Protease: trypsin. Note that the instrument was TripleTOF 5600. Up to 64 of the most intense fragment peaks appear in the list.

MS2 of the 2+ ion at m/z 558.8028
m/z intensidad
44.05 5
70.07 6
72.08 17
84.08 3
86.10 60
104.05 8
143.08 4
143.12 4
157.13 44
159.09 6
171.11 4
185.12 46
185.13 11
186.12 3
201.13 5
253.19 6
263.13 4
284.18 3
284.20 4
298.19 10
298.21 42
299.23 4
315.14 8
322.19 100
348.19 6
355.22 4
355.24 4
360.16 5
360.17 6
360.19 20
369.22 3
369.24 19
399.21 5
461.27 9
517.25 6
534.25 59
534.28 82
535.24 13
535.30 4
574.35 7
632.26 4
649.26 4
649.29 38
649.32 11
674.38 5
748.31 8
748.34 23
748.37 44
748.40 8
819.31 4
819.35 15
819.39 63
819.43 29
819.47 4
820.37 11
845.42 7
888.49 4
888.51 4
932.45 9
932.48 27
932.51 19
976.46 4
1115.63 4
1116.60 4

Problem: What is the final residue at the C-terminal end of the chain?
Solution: R, arginine.

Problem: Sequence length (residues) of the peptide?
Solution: Peptide length = 10 residues.

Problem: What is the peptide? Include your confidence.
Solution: ALLAVDPDFR, very strong

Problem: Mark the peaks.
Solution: y2 at 322.19, y4 at 534.28, y5 at 649.29, y6 at 748.37, y7 at 819.39, y8 at 932.48, b2 at 185.12, b3 at 298.21, b4 at 369.24, y4-NH3 at 517.25, y5-NH3 at 632.26, a2 at 157.13, parent at 1116.60, AV-CO internal at 143.12, AV internal at 171.11, LAV internal at 284.20, imm. P at 70.07, imm. V at 72.08, imm. L/I at 86.10

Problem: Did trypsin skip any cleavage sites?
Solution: No missed sites.